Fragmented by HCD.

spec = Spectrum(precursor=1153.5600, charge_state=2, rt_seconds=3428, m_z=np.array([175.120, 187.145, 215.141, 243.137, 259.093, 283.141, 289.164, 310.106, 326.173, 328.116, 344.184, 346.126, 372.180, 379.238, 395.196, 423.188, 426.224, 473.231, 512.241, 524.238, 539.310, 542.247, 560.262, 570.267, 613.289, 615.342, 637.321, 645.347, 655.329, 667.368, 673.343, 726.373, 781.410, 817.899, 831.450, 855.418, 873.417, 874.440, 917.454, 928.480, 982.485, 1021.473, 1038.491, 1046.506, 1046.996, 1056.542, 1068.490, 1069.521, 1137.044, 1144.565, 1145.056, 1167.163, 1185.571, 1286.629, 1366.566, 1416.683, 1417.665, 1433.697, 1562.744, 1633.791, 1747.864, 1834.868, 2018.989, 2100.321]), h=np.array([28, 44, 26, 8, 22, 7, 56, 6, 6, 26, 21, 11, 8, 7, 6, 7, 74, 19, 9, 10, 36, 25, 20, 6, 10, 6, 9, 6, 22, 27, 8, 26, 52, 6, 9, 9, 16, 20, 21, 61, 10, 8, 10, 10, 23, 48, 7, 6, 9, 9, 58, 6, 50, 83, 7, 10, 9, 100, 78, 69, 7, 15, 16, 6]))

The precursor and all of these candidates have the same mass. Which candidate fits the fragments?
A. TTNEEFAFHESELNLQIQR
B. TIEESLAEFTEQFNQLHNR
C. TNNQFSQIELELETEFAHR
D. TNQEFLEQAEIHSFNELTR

Best fit: B

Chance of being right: 99%
Fragment annotation:
175.12 → y1
187.15 → a2
215.14 → b2
243.14 → internal IE
259.09 → internal EE
289.16 → y2
326.17 → b3-H2O
328.12 → internal EES-H2O
344.18 → b3
346.13 → internal EES
372.18 → internal IEE
426.22 → y3
473.23 → b4
539.31 → y4
542.25 → b5-H2O
560.26 → b5
645.35 → a6
655.33 → b6-H2O
667.37 → y5
673.34 → b6
726.37 → b7-H2O
781.41 → y6
855.42 → b8-H2O
873.42 → b8
917.45 → y15++
928.48 → y7
1046.51 → y17++
1056.54 → y8
1144.57 → precursor-H2O++
1145.06 → precursor-NH3++
1185.57 → y9
1286.63 → y10
1416.68 → y11-NH3
1433.70 → y11
1562.74 → y12
1633.79 → y13